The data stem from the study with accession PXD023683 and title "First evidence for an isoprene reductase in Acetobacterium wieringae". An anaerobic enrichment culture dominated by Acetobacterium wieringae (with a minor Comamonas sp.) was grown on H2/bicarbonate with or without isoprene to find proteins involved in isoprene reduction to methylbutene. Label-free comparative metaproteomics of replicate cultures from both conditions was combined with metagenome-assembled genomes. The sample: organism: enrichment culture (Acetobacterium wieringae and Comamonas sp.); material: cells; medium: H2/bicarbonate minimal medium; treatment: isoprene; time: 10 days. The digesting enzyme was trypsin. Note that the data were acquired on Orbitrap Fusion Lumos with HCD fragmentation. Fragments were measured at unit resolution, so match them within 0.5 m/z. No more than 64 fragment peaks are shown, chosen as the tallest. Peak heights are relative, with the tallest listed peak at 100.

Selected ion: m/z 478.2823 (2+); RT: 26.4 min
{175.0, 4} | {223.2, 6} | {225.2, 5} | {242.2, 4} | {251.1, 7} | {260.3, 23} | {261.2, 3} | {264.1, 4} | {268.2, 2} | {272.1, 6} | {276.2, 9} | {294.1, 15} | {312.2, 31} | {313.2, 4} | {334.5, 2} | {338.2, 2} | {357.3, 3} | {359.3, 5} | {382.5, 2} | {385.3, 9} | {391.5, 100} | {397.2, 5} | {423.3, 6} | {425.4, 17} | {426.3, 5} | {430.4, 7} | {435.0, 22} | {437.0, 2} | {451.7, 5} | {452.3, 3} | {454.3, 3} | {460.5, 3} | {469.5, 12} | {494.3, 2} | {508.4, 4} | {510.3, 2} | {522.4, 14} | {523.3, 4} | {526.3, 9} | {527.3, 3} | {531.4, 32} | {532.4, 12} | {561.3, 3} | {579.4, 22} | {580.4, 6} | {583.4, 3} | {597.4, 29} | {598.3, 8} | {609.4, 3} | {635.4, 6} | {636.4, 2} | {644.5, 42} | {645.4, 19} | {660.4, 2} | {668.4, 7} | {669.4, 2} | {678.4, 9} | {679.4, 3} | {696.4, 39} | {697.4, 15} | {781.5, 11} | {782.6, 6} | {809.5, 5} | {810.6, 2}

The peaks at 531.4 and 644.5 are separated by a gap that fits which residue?
Observed difference: 113.1. Matching residue: leucine or isoleucine (L/I). Residue mass: 113.1.

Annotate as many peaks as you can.
  260.3 y_2+ +LK
  359.3 y_3+ +V
  430.4 y_4+ +A
  531.4 y_5+ +T
  644.5 y_6+ +I
  781.5 y_7+ +H
  391.5 y_7++
  435.0 y_8++ +S
  175.0 b_2+ +SS
  312.2 b_3+ +H
  425.4 b_4+ +I
  526.3 b_5+ +T
  597.4 b_6+ +A
  696.4 b_7+ +V
  809.5 b_8+ +L
  294.1 b_3-H2O+
  508.4 b_5-H2O+
  579.4 b_6-H2O+
  678.4 b_7-H2O+
  397.2 a_4+
  668.4 a_7+
  469.5 precursor-H2O++
  426.3 b_4+ isotope
  527.3 b_5+ isotope
  532.4 y_5+ isotope
  580.4 b_6-H2O+ isotope
  598.3 b_6+ isotope
  645.4 y_6+ isotope
  679.4 b_7-H2O+ isotope
  697.4 b_7+ isotope
  782.6 y_7+ isotope
  810.6 b_8+ isotope

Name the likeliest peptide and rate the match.
SSHITAVLK, 0.99

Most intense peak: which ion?
Ion: y_7++. m/z: 391.5. Corresponds to the last 7 residues (HITAVLK), charge 2+.

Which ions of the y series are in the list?
y2, y3, y4, y5, y6, y7 and y8.